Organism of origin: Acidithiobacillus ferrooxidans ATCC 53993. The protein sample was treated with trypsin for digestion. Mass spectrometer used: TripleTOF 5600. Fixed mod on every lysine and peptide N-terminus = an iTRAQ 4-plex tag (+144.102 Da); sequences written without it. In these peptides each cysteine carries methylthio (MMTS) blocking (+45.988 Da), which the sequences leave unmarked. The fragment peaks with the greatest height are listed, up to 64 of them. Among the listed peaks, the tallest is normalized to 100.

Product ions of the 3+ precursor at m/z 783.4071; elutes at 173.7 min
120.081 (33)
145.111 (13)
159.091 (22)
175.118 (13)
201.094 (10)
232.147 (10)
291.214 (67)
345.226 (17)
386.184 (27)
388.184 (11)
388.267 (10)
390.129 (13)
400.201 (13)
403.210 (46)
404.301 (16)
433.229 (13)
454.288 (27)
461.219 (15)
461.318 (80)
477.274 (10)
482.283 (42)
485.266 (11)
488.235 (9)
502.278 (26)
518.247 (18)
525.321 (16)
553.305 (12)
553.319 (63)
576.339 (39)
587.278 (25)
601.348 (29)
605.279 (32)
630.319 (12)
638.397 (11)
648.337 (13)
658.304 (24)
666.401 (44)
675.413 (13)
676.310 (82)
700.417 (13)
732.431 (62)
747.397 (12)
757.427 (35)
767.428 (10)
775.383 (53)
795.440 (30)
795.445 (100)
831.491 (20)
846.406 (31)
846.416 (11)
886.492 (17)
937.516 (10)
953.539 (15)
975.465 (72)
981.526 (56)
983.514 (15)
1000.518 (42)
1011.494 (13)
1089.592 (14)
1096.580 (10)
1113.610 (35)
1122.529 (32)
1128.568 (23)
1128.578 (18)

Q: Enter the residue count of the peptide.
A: 18 amino acid residues.

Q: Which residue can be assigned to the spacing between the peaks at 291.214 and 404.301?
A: The step is 113.087; leucine or isoleucine (L/I) has residue mass 113.084 and matches it.

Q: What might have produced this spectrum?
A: SLHALEWFMEEVGVDGIK - confident, 99%

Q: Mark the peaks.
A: 120.081 (imm F), 145.111 (whole tag), 159.091 (imm W), 291.214 (y1), 345.226 (b2), 390.129 (internal MEE), 404.301 (y2), 454.288 (a3), 461.318 (y3), 482.283 (b3), 525.321 (a4), 553.319 (b4), 576.339 (y4), 630.319 (b9 2+), 666.401 (b5), 675.413 (y5), 732.431 (y6), 795.445 (b6), 831.491 (y7), 981.526 (b7), 1089.592 (y9), 1128.578 (b8)
Further peaks fit a co-eluting peptide: MGGAGSAVAEFLLNEGVVVPMR/3 at m/z 783.41, with 175.118 (y1), 403.210 (y3), 502.278 (y4), 518.247 (b5), 601.348 (y5), 605.279 (b6), 700.417 (y6), 775.383 (b8), 975.465 (b10), 1000.518 (y9), 1113.610 (y10), 1122.529 (b11)